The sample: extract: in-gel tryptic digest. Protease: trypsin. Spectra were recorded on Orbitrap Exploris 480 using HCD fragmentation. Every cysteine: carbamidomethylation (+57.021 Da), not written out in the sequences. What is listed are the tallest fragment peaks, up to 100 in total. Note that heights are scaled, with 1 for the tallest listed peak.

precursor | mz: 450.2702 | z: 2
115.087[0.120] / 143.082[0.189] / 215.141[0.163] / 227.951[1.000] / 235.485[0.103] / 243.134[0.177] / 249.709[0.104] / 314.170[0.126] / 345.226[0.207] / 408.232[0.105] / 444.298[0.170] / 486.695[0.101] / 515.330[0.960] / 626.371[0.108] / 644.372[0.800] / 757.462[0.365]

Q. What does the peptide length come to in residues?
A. A total of 9 residues.

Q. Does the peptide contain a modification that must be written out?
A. None to report.

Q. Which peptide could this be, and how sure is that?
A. AALEAVLGR
Estimated confidence: secure

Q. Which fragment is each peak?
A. a2 at 115.087, b2 at 143.082, int(LE-CO) at 215.141, int(LE) at 243.134, int(ALE) at 314.170, y3 at 345.226, y4 at 444.298, y5 at 515.330, y6-H2O at 626.371, y6 at 644.372, y7 at 757.462

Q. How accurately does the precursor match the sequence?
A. The expected m/z is 450.2691, making the error +2.5 ppm.

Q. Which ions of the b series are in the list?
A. b2.

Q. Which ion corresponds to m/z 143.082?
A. m/z 143.082 corresponds to b2, i.e. the first 2 residues (AA), charge 1+.